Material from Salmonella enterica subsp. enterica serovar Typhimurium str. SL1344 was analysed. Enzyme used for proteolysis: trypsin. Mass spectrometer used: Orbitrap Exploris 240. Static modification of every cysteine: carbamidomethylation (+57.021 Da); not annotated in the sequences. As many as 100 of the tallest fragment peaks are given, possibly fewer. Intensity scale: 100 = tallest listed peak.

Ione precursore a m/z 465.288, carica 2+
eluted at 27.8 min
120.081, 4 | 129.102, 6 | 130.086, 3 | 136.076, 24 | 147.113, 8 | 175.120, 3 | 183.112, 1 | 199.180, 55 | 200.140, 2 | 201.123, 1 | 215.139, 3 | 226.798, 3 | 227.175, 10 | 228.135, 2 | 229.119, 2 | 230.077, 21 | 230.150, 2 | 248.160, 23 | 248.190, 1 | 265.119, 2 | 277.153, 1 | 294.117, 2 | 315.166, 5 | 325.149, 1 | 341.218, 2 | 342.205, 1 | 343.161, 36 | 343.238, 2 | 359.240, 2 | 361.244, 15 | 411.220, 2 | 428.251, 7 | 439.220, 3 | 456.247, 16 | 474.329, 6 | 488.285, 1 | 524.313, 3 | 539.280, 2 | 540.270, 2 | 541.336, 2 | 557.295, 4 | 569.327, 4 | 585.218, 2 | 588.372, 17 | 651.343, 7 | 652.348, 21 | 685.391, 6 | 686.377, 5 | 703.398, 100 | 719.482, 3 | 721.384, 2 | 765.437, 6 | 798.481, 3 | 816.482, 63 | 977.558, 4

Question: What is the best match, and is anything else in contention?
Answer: LLDNLLTK
How sure: 0.99

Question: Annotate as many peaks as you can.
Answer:
  129.102 y1-H2O
  130.086 y1-NH3
  147.113 y1
  199.180 a2
  200.140 int NL-CO
  201.123 int LD-CO
  215.139 int LT
  227.175 b2
  228.135 int NL
  229.119 int LD
  230.077 int DN
  230.150 y2-H2O
  248.160 y2
  341.218 int NLL
  342.205 b3
  343.161 int LDN
  343.238 y3-H2O
  361.244 y3
  428.251 a4
  439.220 b4-NH3
  456.247 b4
  474.329 y4
  541.336 a5
  569.327 b5
  588.372 y5
  685.391 y6-H2O
  686.377 y6-NH3
  703.398 y6
  816.482 y7

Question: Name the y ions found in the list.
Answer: y1, y2, y3, y4, y5, y6 and y7.

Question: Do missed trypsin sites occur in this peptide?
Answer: None.

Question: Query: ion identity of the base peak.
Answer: The annotation at m/z 703.398 is y6, which stands for the last 6 residues (DNLLTK), charge 1+.

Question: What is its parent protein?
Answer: ATP-dependent zinc metalloprotease FtsH (ftsH, P63343, Salmonella typhimurium), residues 77 to 84 (not unique: other genes encoding it, 4).